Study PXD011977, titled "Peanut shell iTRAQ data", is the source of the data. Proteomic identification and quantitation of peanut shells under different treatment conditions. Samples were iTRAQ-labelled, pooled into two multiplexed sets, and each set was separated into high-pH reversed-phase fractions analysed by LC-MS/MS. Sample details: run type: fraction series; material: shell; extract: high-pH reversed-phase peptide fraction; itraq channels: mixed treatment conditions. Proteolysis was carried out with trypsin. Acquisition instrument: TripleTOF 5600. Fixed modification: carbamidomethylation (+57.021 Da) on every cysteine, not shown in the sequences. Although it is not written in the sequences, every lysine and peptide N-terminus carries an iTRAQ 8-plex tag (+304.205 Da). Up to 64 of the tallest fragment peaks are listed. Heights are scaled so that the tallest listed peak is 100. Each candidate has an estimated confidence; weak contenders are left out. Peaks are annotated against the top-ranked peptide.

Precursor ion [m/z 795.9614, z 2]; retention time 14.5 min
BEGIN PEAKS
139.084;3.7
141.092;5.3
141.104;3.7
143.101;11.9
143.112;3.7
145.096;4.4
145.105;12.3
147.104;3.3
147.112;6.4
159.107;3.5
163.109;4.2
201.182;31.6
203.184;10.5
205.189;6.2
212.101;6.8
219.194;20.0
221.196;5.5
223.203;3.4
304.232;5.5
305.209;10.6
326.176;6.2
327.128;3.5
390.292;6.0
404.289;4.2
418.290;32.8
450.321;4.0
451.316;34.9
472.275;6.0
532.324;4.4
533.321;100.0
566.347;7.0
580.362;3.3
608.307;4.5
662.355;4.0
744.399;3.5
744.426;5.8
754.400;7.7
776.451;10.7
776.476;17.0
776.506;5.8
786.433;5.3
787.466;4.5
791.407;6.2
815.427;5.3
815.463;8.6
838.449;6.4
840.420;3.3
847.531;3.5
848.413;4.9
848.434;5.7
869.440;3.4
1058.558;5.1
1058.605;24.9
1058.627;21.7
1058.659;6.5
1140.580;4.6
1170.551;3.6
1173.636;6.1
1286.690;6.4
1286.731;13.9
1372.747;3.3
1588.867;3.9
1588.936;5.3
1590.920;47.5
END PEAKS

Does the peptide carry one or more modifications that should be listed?
The answer is no.

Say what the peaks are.
533.321 b(2); 1590.920 precursor; 451.316 y(1); 418.290 b(1); 1058.605 y(7); 776.476 y(4); 305.209 whole tag; 815.463 b(5); 566.347 y(2); 1173.636 y(8); 472.275 y(6)-H2O²⁺; 744.426 b(4); 787.466 precursor-NH3²⁺; 327.128 internal-DPN; 847.531 y(5)

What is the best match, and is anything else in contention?
  IDPNAPLDK (99%)

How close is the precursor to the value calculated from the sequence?
The computed m/z is 795.9692; the error is therefore -9.8 ppm.

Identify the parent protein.
S-(hydroxymethyl)glutathione dehydrogenase (Ahy_B02g058895, A0A445AFM7), residues 163 to 171 (other genes whose proteins hold it: 1).